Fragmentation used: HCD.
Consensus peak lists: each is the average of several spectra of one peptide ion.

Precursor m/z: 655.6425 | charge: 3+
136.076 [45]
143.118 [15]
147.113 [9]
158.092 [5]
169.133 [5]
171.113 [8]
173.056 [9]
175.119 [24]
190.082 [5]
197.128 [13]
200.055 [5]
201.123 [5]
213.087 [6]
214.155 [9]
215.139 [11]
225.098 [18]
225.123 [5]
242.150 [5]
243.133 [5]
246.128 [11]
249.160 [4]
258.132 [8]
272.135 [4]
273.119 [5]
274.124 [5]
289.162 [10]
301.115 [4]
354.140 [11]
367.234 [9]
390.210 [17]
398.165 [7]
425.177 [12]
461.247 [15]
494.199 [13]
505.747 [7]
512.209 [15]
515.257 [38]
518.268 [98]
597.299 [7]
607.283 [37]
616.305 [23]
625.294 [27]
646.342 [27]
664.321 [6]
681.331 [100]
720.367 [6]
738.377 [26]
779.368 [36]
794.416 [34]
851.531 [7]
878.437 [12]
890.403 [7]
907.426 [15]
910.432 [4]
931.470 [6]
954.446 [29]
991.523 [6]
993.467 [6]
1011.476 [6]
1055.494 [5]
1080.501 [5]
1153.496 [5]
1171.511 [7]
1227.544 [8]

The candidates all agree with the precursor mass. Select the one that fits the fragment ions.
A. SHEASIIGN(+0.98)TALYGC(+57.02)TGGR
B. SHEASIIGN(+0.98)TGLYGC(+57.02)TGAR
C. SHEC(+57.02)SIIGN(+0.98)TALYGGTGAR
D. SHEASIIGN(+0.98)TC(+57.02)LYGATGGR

SHEASIIGN(+0.98)TC(+57.02)LYGATGGR, candidate D. Per candidate, the matched b and y ions number 16 for A, 13 for B, 9 for C and 19 for D.

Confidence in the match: 99%
Annotated peaks: 175.119 y1, 289.162 y3, 390.210 y4, 461.247 y5, 518.268 y6, 681.331 y7, 794.416 y8, 954.446 y9, 1055.494 y10, 1227.544 y12, 225.098 b2, 354.140 b3, 425.177 b4, 512.209 b5, 625.294 b6, 738.377 b7, 910.432 b9, 1011.476 b10, 1171.511 b11, 158.092 y1-NH3, 272.135 y3-NH3, 494.199 b5-H2O, 607.283 b6-H2O, 720.367 b7-H2O, 993.467 b10-H2O, 1153.496 b11-H2O, 597.299 a6, 143.118 IG-CO internal, 171.113 IG internal, 173.056 GN(+0.98) internal, 201.123 SI internal, 246.128 C(+57.02)L-CO internal, 274.124 C(+57.02)L internal, 136.076 imm Y